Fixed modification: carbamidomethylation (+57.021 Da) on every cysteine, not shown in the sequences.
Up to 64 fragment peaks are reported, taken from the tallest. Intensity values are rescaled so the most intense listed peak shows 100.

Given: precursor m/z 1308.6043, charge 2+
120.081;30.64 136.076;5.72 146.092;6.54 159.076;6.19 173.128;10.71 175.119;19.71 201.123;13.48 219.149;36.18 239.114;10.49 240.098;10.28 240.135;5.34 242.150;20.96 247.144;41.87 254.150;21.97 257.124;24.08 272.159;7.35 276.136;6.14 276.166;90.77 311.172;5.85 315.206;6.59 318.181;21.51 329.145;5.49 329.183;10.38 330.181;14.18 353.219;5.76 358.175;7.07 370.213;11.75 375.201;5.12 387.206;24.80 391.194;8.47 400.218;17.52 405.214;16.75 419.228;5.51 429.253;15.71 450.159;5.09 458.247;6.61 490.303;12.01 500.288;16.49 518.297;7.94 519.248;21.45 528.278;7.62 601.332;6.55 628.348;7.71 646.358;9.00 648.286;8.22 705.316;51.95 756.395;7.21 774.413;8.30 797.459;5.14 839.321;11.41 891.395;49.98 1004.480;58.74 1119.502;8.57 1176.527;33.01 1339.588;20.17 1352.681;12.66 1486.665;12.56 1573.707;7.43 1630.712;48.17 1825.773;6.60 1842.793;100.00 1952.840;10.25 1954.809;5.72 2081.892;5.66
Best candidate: FVASLQQPDGSFYGDIWGEQDTR
ID confidence: 0.99
Explained intensity: 82%; Backbone bonds with an ion: 18 of 22
Marked peaks: y1 = 175.119 | y2 = 276.166 | y3 = 391.194 | y4 = 519.248 | y6 = 705.316 | y7 = 891.395 | y8 = 1004.480 | y9 = 1119.502 | y10 = 1176.527 | y11 = 1339.588 | y12 = 1486.665 | y14 = 1630.712 | y16 = 1842.793 | b2 = 247.144 | b3 = 318.181 | b4 = 405.214 | b5 = 518.297 | b6 = 646.358 | b7 = 774.413 | y16-17 = 1825.773 | y17-18 = 1952.840 | y18-17 = 2081.892 | b4-18 = 387.206 | b5-18 = 500.288 | b6-18 = 628.348 | a2 = 219.149 | a5 = 490.303 | internal AS = 159.076 | internal SL-28 = 173.128 | internal SL = 201.123 | internal LQ = 242.150 | internal ASL-18 = 254.150 | internal QQ = 257.124 | internal ASL = 272.159 | internal SLQ-18 = 311.172 | internal SLQ = 329.183 | internal ASLQ = 400.218 | immonium F = 120.081 | immonium Y = 136.076

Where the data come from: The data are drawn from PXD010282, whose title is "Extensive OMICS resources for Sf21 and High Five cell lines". Species listed for the study: Spodoptera frugiperda and Trichoplusia ni. Conditions of this sample: strain: Sf21; material: cells; extract: tryptic peptides, high pH reversed-phase prefractionated; method: MaxQuant Andromeda peak list, HCD FTMS. Proteolysis: trypsin. These are deconvoluted peaks, so an ion of higher charge, the precursor included, can appear at its 1+ m/z.